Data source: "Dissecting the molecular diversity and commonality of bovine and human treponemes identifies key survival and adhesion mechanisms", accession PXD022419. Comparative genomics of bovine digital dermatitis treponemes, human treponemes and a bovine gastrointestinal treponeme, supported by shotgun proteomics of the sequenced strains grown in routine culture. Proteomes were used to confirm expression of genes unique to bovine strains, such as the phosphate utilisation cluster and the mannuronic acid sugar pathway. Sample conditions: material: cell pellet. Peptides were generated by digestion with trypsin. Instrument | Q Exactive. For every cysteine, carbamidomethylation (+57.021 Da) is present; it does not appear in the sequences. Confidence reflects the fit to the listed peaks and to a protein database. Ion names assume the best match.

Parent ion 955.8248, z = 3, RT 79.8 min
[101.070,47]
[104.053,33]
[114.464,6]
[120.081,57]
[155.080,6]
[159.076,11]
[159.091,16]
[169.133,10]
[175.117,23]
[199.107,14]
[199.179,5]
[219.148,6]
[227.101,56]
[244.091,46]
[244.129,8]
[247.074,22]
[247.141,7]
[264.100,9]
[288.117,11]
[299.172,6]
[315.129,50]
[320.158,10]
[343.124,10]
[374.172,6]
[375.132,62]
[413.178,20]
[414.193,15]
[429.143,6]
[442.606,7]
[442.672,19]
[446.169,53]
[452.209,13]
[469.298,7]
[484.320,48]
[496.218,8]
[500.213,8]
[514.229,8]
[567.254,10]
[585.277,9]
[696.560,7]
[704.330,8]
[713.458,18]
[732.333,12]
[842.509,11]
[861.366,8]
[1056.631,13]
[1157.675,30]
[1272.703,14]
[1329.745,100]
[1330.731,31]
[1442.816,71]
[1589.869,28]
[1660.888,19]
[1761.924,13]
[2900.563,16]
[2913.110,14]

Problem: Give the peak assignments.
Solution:
101.07 immonium Q
104.05 immonium M
120.08 immonium F
159.09 immonium W
175.12 y1
199.11 internal PE-CO
219.15 internal VF-CO
227.10 internal PE
244.09 internal DQ
247.07 b2
247.14 internal VF
315.13 internal DQA
320.16 internal TAF
375.13 b3
413.18 internal PEW
414.19 internal DQAV
429.14 b4-NH3
446.17 b4
469.30 y8-H2O++
484.32 y4
514.23 internal PEWT
713.46 y6
732.33 internal PEWTAF
842.51 y7
1056.63 y9
1157.68 y10
1272.70 y11
1329.75 y12
1442.82 y13
1589.87 y14
1660.89 y15

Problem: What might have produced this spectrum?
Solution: MDQAVFPEWTAFLGDTTIETKPVLR (99%)